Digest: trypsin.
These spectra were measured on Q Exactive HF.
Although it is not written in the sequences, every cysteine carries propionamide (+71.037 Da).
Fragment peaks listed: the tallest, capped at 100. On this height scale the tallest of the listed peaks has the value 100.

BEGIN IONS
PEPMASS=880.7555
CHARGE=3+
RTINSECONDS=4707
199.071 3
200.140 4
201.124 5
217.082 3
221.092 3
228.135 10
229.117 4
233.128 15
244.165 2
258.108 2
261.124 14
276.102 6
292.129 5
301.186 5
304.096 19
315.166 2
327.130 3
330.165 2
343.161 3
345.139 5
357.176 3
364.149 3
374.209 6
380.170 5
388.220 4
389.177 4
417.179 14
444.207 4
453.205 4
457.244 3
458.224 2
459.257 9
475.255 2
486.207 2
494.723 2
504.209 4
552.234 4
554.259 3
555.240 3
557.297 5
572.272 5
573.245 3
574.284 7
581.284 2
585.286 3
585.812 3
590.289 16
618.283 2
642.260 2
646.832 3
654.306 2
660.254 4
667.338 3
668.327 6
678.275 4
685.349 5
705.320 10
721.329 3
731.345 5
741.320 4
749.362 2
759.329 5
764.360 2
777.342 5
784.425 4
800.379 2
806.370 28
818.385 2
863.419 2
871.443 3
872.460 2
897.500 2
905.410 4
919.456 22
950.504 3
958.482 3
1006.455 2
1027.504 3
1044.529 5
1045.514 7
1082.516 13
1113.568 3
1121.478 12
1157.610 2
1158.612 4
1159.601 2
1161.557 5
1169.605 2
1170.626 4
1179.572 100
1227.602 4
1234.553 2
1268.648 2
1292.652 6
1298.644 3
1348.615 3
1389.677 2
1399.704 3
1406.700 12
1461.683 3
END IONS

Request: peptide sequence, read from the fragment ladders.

The neutral mass is 2639.245 Da for the 3+ precursor at m/z 880.7555.

y ladder from the C-terminus, baseline water + proton = 19.018:
y2 244.165: +225.147 = maybe K + P; order not shown
y3 301.186: +57.021 = G
y4 388.220: +87.034 = S
y5 459.257: +71.037 = A
y6 574.284: +115.027 = D
y7 705.320: +131.036 = M
y8 806.370: +101.050 = T
y9 919.456: +113.086 = L/I
y10 1082.516: +163.060 = Y
y11 1179.572: +97.056 = P
y12 1292.652: +113.080 = L/I
y13 1406.700: +114.048 = N
How far from the last y ion to MH+? 1233.55 = a gap (residues unknown)

From a start of one proton (1.007), the b ions read from the N-terminal end:
b2 304.096: +303.089 = maybe C(+71.04) + E; order not shown
b3 417.179: +113.083 = L/I
b4 504.209: +87.030 = S
b 678.275: +174.066 = maybe C(+71.04), or S + S
b 777.342: +99.067 = V
b 905.410: +128.068 = Q
b 1006.455: +101.045 = T
b 1121.478: +115.023 = D
b 1234.553: +113.075 = L/I
b 1348.615: +114.062 = N
b 1461.683: +113.068 = L/I

The steps fix {303.089}LS{174.066}VQTDLNLPYLTMDASG{225.147}, where a mass stands for residues that they leave open. Any L could be I.

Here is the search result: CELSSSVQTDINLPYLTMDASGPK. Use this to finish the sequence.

C[Propionamide]E accounts for the 303.089 gap (calc. 303.089).
SS accounts for the 174.066 gap (calc. 174.064).
PK accounts for the 225.147 gap (calc. 225.148).
Its calculated mass is 2639.246 Da, and the precursor gives 2639.245.

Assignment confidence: 99%
Fragment assignments:
- 244.165: y2
- 301.186: y3
- 388.220: y4
- 459.257: y5
- 574.284: y6
- 705.320: y7
- 806.370: y8
- 919.456: y9
- 1082.516: y10
- 1179.572: y11
- 590.289: y11 2+
- 1292.652: y12
- 646.832: y12 2+
- 1406.700: y13
- 304.096: b2
- 417.179: b3
- 504.209: b4
- 678.275: b6
- 777.342: b7
- 905.410: b8
- 1006.455: b9
- 1121.478: b10
- 1234.553: b11
- 1348.615: b12
- 1461.683: b13
- 1161.557: y11-H2O
- 581.284: y11-H2O 2+
- 1389.677: y13-NH3
- 486.207: b4-H2O
- 759.329: b7-H2O
- 276.102: a2
- 199.071: internal TD-H2O
- 200.140: internal VQ-CO
- 201.124: internal LS
- 217.082: internal TD
- 228.135: internal VQ
- 229.117: internal DI
- 233.128: internal PY-CO
- 261.124: internal PY
- 315.166: internal SVQ
- 327.130: internal QTD-H2O
- 330.165: internal ELS
- 343.161: internal DIN
- 345.139: internal QTD
- 374.209: internal LPY
- 444.207: internal VQTD
- 458.224: internal QTDI
- 475.255: internal PYLT